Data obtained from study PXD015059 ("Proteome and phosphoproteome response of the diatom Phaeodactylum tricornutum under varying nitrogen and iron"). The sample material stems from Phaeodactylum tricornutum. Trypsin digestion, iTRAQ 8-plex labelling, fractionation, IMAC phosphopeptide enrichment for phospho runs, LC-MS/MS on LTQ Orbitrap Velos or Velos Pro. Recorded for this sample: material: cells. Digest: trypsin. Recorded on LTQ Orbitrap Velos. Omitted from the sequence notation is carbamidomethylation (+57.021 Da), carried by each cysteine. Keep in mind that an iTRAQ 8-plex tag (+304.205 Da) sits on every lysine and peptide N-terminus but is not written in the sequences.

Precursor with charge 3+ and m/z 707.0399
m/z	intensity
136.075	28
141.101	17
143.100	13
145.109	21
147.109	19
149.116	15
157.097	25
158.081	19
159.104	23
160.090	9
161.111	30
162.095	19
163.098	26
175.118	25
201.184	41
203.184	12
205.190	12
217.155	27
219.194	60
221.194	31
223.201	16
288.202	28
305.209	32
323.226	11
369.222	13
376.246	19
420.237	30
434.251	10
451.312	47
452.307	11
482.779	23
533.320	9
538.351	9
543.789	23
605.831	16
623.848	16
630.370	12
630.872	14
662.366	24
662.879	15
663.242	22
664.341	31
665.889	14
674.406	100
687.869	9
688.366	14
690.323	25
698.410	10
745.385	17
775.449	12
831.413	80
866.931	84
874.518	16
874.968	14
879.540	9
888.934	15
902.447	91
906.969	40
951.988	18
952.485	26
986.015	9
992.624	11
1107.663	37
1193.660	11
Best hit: SGYRPVPNAQDGDAAVVV
ID confidence: 0.90
Calculated mass: 2118.1012 Da | Precursor mass error: -1.6 ppm | Explained intensity: 28% | From protein: Uncharacterized protein (PTTT1_LOCUS16261, A0A8J9S304) | Location: 356-373 | Residues the ladder does not order: S1-V6, P7-A9, D11-D13
Fragment annotation: {"902.447": "b15 2+", "866.931": "b14 2+", "831.413": "b13 2+", "136.075": "Y immonium", "217.155": "y2", "952.485": "b16 2+ isotope", "482.779": "b6 2+", "951.988": "b16 2+", "745.385": "y8", "623.848": "b9 2+", "688.366": "b10 2+ isotope", "687.869": "b10 2+"}